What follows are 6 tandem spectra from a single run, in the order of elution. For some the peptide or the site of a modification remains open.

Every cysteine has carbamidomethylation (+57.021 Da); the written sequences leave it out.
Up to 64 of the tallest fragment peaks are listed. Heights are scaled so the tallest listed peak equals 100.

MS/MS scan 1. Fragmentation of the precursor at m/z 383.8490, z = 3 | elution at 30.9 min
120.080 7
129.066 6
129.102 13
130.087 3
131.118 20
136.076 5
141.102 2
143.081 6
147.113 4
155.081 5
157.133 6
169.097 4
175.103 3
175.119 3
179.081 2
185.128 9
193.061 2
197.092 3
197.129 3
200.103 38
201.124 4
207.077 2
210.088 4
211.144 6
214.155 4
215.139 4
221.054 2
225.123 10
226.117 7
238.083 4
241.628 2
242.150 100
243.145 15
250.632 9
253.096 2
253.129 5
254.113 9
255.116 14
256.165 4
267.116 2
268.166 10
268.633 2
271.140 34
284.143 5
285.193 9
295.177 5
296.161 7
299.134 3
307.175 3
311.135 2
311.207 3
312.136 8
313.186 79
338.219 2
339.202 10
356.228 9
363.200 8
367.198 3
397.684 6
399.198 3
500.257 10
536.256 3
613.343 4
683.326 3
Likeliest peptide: no peptide assigned

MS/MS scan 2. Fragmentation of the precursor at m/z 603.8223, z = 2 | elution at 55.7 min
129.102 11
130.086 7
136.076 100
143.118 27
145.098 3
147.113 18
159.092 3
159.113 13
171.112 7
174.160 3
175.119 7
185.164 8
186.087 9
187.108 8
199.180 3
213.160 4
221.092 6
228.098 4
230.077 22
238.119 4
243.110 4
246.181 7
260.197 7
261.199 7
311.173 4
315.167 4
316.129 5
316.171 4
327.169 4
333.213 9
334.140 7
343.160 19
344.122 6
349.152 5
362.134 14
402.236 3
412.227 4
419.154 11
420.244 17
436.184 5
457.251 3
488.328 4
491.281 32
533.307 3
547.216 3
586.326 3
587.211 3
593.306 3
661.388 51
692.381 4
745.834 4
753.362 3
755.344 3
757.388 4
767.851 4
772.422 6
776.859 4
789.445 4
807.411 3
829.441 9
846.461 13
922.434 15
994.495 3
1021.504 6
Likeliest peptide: no peptide assigned

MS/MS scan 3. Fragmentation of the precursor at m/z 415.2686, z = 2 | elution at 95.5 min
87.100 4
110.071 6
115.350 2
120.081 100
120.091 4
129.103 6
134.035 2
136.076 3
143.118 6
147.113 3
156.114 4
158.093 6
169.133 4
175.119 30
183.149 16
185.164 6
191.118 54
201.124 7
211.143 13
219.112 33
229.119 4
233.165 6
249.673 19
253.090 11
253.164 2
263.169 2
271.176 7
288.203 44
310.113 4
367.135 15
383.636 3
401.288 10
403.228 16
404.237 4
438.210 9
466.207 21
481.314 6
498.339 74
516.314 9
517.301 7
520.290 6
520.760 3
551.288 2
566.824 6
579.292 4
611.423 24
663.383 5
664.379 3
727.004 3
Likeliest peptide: FALPLLR - 0.90
Intensity explained: 68%
Organism: Cupriavidus metallidurans
Order taken from the database: F1-A2
Ion assignments: immonium F at 120.081; y4 at 498.339; a2 at 191.118; y2 at 288.203; b2 at 219.112; y1 at 175.119; y5 at 611.423; y4^2 at 249.673; int(LP-CO) at 183.149; int(LP) at 211.143; y3 at 401.288; y2-NH3 at 271.176; y1-NH3 at 158.093; y4-NH3 at 481.314
Likely also present: DHGGVIFIDLR [z=3] - b2 at 253.090; b3 at 310.113; b4 at 367.135; y3 at 403.228; b5 at 466.207; y4 at 516.314; y5 at 663.383

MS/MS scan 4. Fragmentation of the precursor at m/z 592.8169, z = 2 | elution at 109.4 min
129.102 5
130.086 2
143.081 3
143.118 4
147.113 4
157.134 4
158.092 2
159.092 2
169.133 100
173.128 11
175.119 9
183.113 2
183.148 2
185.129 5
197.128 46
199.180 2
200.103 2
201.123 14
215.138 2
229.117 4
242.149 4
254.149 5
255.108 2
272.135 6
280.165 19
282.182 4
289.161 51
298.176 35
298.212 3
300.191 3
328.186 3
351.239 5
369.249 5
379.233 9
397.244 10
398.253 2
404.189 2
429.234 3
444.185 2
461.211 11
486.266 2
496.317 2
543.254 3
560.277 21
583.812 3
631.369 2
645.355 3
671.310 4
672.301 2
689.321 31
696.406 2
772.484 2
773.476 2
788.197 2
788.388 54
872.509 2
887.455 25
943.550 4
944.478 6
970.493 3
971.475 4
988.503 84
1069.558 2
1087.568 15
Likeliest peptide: none found

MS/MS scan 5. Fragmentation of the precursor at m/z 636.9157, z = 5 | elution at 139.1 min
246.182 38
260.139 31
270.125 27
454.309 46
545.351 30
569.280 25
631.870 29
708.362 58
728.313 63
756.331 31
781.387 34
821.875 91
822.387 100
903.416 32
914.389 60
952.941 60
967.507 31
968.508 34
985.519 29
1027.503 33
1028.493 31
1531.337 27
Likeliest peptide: RLLAAGSEMSHASESDYVIINEVFDDALK - 0.60
Ion assignments: b16^2 at 821.875; b18^2 at 952.941; y6 at 708.362; b4 at 454.309; b17^2 at 903.416

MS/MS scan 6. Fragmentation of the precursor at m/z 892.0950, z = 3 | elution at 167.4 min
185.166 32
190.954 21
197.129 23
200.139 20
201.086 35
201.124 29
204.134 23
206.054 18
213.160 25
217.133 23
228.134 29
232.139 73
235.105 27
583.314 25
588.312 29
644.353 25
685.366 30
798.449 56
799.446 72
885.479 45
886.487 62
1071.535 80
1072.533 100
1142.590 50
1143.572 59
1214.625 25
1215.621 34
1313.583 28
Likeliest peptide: no confident match

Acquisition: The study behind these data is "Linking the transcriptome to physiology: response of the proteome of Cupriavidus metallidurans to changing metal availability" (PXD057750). The sample originates from Cupriavidus metallidurans CH34. Sample details: medium: Tris-buffered mineral salt medium with sodium gluconate. The digesting enzyme was trypsin. Precursors were fragmented using HCD; instrument: Orbitrap Exploris 480.